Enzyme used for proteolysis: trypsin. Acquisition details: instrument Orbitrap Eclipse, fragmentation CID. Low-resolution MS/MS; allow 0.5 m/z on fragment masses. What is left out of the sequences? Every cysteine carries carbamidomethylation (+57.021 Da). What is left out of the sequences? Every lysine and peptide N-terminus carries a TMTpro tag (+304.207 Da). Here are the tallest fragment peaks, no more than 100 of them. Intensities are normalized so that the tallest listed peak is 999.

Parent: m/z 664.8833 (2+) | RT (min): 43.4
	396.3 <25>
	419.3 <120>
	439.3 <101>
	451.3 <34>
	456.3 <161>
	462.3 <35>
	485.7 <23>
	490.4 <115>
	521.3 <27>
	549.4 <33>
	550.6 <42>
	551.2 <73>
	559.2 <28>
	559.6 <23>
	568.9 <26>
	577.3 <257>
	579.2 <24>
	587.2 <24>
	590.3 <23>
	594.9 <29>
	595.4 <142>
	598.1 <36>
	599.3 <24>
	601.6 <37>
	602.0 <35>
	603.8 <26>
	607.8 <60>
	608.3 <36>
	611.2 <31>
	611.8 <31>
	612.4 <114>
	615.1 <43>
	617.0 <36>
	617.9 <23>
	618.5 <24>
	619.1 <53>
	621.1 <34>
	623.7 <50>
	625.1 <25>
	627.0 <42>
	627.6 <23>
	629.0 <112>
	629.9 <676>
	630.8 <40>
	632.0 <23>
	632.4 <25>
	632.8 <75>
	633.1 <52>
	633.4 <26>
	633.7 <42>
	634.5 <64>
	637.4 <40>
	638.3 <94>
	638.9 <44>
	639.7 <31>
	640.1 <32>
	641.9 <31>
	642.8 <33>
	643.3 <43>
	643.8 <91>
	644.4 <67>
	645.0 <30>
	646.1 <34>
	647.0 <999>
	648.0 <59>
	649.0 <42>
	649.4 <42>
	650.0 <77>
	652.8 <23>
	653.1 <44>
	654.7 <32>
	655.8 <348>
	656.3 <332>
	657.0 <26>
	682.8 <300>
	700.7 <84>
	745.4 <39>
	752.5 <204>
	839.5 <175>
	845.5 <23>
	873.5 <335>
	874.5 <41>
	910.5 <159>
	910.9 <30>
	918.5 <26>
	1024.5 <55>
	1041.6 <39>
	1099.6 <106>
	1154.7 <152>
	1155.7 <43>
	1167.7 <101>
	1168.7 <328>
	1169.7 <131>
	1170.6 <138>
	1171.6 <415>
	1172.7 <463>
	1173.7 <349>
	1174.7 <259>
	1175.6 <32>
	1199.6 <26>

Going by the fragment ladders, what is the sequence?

Precursor: m/z 664.8833; charge: 2+; neutral mass: 1327.752 Da.

We read the y series from the C-terminus, starting from water plus a proton (19.018):
y? 456.3: +437.3 = a stretch of undetermined residues
y? 752.5: +296.2 = a stretch of undetermined residues
y? 839.5: +87.0 = S
y? 910.5: +71.0 = A
Last y ion to MH+: 418.3 = N with the terminal +304.21

Starting from a proton (1.007), the b series reads from the N-terminus:
b1 419.3: +418.3 = N with the terminal +304.21
b2 490.4: +71.1 = A
b3 577.3: +86.9 = S
b5 745.4: +168.1 = possibly A + P (order not shown)
b6 873.5: +128.1 = Q
b8 1041.6: +168.1 = possibly A + P (order not shown)
b9 1154.7: +113.1 = L/I
From the end of the b ladder to the whole peptide (MH+, less water): 156.0 = R

These steps get as far as NAS{168.1}Q{168.1}LR, leaving the gaps open. I and L are not distinguished.

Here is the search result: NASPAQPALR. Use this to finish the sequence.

168.1: PA, 168.090 by calculation
168.1: PA, 168.090 by calculation
Peptide mass: 1327.753 Da (calculated).

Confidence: confident
Fragment annotation: 655.8 (parent-18^2), 873.5 (b6), 577.3 (b3), 752.5 (y7), 839.5 (y8), 456.3 (y4), 910.5 (y9), 1154.7 (b9), 419.3 (b1), 490.4 (b2), 439.3 (y4-17), 638.3 (y6-17), 1024.5 (b8-17), 1155.7 (b9+i), 874.5 (b6+i), 1041.6 (b8), 745.4 (b5), 462.3 (a2), 549.4 (a3)